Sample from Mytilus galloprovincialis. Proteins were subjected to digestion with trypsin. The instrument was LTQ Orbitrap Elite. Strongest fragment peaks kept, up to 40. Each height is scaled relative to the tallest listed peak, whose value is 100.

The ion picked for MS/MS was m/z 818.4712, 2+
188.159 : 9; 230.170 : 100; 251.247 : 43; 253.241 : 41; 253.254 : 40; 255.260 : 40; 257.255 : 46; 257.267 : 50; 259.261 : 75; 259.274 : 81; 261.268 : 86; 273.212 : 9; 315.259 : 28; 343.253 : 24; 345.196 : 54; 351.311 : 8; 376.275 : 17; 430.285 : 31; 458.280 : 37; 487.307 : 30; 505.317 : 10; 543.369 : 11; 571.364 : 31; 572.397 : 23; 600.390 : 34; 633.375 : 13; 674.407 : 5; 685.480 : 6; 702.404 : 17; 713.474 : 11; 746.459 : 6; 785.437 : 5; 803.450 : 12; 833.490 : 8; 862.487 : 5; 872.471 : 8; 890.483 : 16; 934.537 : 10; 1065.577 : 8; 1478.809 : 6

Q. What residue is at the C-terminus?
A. Lysine (K)

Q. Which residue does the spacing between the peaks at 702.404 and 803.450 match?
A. Observed 101.046, residue mass 101.048, matched to threonine (T).

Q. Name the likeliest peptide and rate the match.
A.
* (tmt)-DLLMTSIQEK(tmt) (0.99)

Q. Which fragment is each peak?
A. [(230.170, "tag ion"), (345.196, "b1"), (376.275, "y1"), (430.285, "a2"), (458.280, "b2"), (487.307, "y2-H2O"), (505.317, "y2"), (543.369, "a3"), (571.364, "b3"), (633.375, "y3"), (674.407, "a4"), (702.404, "b4"), (746.459, "y4"), (785.437, "b5-H2O"), (803.450, "b5"), (833.490, "y5"), (862.487, "a6"), (872.471, "b6-H2O"), (890.483, "b6"), (934.537, "y6"), (1065.577, "y7")]

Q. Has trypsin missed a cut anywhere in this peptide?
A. None present.

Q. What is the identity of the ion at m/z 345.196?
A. The annotation at m/z 345.196 is b1, which stands for the first residue (D), charge 1+.

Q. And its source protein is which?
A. Extended synaptotagmin-2 (MGAL_10B067209, A0A8B6FLN2), residues 16 to 25.